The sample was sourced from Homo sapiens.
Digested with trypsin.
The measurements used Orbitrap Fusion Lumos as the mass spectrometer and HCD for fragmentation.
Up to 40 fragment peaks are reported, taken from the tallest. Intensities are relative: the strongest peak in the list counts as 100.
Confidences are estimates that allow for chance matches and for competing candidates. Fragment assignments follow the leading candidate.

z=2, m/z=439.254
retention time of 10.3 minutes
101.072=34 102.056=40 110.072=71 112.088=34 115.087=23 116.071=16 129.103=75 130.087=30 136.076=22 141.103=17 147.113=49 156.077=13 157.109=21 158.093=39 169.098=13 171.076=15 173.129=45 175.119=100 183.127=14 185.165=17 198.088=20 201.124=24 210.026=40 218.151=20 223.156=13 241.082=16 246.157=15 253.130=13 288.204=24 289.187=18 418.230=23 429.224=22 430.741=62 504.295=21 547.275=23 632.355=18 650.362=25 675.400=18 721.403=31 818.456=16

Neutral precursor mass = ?
Computed: 876.493 Da. Method: (m/z − 1.00728) × 2.

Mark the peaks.
175.119: y1 +R, 246.157: y2 +A, 650.362: y5 +YLQ, 721.403: y6 +A, 504.295: b4, 632.355: b5 +Q, 157.109: y1-H2O, 158.093: y1-NH3, 430.741: precursor-NH3^2, 101.072: imm Q, 112.088: imm R-NH3, 136.076: imm Y

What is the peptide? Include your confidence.
RAYLQAR
Probability: 0.99

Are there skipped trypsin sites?
Cleavage was missed after R1, for a total of 1.

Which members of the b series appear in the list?
b4 and b5.

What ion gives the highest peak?
m/z 175.119, ion y1, the last residue (R), charge 1+.

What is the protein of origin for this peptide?
Fatty acid synthase (FASN, P49327), residues 1705 to 1711.